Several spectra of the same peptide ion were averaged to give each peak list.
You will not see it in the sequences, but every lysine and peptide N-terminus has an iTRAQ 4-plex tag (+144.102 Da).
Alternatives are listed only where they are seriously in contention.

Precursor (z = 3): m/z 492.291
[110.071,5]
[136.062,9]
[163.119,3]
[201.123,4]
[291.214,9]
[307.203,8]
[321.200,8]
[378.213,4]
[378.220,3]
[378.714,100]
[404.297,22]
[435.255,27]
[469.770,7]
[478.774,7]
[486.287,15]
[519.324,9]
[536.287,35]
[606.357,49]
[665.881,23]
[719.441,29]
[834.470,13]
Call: KSHDISDIK 99%
Monoisotopic mass: 1473.8517 Da; Bond coverage: 6 of 8; Residues whose order the peaks leave open: K1-H3
Labelled peaks: 110.071 Imm-H; 201.123 internal IS; 291.214 y(1); 321.200 b(3)^2; 378.714 b(4)^2; 404.297 y(2); 435.255 b(5)^2; 469.770 b(6)-H2O^2; 478.774 b(6)^2; 486.287 parent-H2O^3; 519.324 y(3); 536.287 b(7)^2; 606.357 y(4); 719.441 y(5); 834.470 y(6)

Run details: The sample originates from Plasmodium falciparum. These are HCD spectra.